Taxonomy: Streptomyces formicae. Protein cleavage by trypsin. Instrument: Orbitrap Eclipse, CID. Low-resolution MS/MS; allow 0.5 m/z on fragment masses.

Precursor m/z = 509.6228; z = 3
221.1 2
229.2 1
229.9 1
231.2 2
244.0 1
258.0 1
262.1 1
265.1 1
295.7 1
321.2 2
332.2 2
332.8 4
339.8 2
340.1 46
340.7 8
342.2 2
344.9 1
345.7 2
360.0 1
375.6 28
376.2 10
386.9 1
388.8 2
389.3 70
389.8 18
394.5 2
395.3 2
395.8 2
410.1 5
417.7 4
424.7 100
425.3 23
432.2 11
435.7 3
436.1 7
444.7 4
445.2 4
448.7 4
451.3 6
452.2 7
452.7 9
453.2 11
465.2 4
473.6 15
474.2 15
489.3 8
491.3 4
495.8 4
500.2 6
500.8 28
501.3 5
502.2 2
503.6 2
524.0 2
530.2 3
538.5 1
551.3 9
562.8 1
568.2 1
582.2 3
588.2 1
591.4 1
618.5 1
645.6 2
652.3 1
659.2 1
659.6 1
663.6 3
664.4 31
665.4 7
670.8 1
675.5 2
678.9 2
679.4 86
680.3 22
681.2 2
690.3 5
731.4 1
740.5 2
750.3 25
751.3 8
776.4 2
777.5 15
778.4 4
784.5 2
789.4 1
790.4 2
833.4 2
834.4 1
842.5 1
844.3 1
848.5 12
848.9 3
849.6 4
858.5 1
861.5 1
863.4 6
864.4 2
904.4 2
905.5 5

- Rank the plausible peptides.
  [TMTpro]-FVLIAPDEYR, high

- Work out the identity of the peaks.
  340.1: y5 2+
375.6: y6 2+
389.3: b4 2+
424.7: b5 2+
432.2: y7 2+
452.2: b1
473.6: b6 2+
551.3: b2
582.2: y4
664.4: b3
665.4: b3 13C
679.4: y5
680.3: y5 13C
750.3: y6
751.3: y6 13C
777.5: b4
778.4: b4 13C
848.5: b5
863.4: y7
864.4: y7 13C

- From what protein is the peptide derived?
  Pyruvate dehydrogenase E1 component (aceE, A0ABY3WYQ4), residues 532 to 541; the same sequence is also encoded elsewhere (other genes: 1).

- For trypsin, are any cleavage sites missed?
  No site was missed.

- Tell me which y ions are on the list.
  y4, y5, y6 and y7.